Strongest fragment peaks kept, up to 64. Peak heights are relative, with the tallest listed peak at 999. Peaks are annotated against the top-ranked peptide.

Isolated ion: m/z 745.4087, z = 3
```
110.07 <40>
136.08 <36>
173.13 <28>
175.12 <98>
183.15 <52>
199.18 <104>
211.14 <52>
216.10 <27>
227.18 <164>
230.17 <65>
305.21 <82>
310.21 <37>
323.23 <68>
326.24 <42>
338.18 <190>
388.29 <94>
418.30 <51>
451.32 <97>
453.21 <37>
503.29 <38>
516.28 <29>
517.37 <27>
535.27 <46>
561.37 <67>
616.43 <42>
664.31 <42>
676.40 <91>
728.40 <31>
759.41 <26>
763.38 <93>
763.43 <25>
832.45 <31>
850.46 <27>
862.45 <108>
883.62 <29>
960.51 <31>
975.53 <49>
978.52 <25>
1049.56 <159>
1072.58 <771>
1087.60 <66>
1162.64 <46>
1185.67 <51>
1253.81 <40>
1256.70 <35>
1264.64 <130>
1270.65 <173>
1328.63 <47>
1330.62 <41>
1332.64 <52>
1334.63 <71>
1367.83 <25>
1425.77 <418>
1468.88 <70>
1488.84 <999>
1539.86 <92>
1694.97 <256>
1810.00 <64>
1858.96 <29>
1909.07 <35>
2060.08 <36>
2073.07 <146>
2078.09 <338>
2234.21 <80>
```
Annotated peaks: 175.12 -> y1 +R | 535.27 -> y4 +SC(cam)I | 664.31 -> y5 +E | 763.38 -> y6 +V | 862.45 -> y7 +V | 975.53 -> y8 +L | 1072.58 -> y9 +P | 1185.67 -> y10 +I | 1256.70 -> y11 +A | 561.37 -> b2 +K(tmtpro)Q | 676.40 -> b3 +D | 763.43 -> b4 +S | 850.46 -> b5 +S | 978.52 -> b6 +Q | 1049.56 -> b7 +A | 1162.64 -> b8 +I | 832.45 -> b5-H2O | 960.51 -> b6-H2O | 516.28 -> b7-H2O^2 | 2234.21 -> prec | 310.21 -> internal PLV | 305.21 -> tag ion
Rank 1: K(tmtpro)QDSSQAIPLVVESC(cam)IR
Confidence: 0.98
Chemical formula: C89[13C]7H165N25[15N]2O31S; Theoretical neutral mass: 2233.2061 Da; Precursor error: -0.8 ppm; Matched intensity: 31%; Bond coverage: 13 of 16; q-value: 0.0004; Protein: SLIT-ROBO Rho GTPase-activating protein 2 (Srgap2, D4A208); Residues: 497-513; Precursor neutral mass: 2233.204 Da; Order not shown by the fragments: K1-Q2, S14-I16

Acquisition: Origin (species): Rattus norvegicus. Recorded for this sample: material: hippocampus; time: young adult (8 weeks old at start); tmt mix: ethanol gavage and water gavage rats; fraction: 21. Enzymatic digestion was performed using trypsin. MS instrument: Q Exactive HF.